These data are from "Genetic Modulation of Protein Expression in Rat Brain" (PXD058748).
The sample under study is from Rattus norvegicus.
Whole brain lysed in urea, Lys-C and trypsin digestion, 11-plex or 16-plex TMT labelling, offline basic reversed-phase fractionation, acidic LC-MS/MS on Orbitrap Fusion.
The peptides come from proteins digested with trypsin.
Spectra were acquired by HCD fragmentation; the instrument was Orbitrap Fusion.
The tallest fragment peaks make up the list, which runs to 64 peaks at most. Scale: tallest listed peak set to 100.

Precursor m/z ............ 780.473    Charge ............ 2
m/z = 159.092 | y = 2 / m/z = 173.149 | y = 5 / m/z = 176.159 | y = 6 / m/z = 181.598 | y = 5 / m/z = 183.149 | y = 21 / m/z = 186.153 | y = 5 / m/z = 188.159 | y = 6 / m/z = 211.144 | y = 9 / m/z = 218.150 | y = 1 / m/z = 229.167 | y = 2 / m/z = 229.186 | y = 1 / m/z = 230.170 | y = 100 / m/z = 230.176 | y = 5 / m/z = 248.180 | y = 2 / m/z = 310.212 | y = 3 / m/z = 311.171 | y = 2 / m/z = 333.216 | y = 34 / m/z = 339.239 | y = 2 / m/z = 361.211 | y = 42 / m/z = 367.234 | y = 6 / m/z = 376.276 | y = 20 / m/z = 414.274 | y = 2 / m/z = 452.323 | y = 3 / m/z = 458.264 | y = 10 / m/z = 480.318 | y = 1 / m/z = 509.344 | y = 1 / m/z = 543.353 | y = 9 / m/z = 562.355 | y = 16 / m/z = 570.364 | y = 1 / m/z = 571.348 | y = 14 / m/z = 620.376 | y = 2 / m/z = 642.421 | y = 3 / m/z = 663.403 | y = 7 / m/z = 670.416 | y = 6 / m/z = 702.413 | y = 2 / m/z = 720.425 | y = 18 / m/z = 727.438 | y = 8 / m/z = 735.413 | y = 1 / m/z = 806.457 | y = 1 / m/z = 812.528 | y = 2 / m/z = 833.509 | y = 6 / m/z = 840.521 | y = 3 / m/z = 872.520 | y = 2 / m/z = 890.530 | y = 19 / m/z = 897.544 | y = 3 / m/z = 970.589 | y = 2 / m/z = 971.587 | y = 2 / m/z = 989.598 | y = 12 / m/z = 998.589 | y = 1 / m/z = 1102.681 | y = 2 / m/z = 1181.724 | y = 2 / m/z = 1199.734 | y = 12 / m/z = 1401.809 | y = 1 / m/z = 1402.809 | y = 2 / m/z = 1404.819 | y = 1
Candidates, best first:
#1 (tmt)-MPLVGLGTWK(tmt) (confidence 50%)
#2 (tmt)-MPIVGLGTWK(tmt) (confidence 50%)
Precursor neutral mass: 1558.931 Da
Fragment annotation for the leading candidate: imm(W) (159.092), int PL-CO (183.149), int PL (211.144), whole tag (230.170), int PLV (310.212), a1 (333.216), b1 (361.211), int PLVG (367.234), y1 (376.276), b2 (458.264), int PLVGL (480.318), a3 (543.353), y2 (562.355), b3 (571.348), a4 (642.421), y3 (663.403), b4 (670.416), y4-H2O (702.413), y4 (720.425), b5 (727.438), a6 (812.528), y5 (833.509), b6 (840.521), y6-H2O (872.520), y6 (890.530), b7 (897.544), a8 (970.589), y7-H2O (971.587), y7 (989.598), b8 (998.589), y8 (1102.681), y9-H2O (1181.724), y9 (1199.734)